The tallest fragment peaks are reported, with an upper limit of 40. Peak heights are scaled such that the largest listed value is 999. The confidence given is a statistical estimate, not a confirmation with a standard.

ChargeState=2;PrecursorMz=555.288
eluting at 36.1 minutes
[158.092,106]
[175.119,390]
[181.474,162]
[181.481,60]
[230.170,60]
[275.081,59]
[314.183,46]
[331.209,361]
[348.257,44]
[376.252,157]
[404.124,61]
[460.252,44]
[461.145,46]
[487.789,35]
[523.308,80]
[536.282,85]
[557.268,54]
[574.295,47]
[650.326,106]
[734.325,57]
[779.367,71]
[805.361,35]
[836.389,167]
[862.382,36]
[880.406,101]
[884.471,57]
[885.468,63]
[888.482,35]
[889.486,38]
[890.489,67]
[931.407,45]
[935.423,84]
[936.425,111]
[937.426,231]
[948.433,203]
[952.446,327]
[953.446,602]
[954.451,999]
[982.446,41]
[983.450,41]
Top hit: (tmtpro)-AC(cam)NEGVR
Reliability: very strong
Alternative assignments: none in contention
Modified residues: a TMTpro tag on the N-terminus and carbamidomethylation on C2
Formula: C38[13C]7H77N13[15N]2O15S
Intensity explained: 34%
Bonds covered: 6 of 6
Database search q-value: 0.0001
Observed mass: 1108.561 Da
Residues whose order the peaks leave open: none
Peak identities:
ion	m/z
y1+	175.119
y3+	331.209
b5+	836.389
b1+	376.252
y1-NH3+	158.092
b3+	650.326
b2+	536.282
b4+	779.367
int C(cam)NE	404.124
y6+	734.325
y5-NH3+	557.268
y5+	574.295
int C(cam)NEG	461.145
y3-NH3+	314.183
y4+	460.252
a1+	348.257

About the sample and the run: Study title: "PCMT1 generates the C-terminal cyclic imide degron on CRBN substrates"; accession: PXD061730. Organisms in this study: Homo sapiens and Mus musculus. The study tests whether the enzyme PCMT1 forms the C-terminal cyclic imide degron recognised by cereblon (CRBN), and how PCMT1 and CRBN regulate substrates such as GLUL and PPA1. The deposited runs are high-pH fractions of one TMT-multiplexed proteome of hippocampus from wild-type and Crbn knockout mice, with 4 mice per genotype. Sample details: run type: fraction series; material: hippocampus; tmt channels: wild type and Crbn knockout mice (4 each); fraction: 7. Protease: trypsin. Instrument: Orbitrap Eclipse; fragmentation: HCD.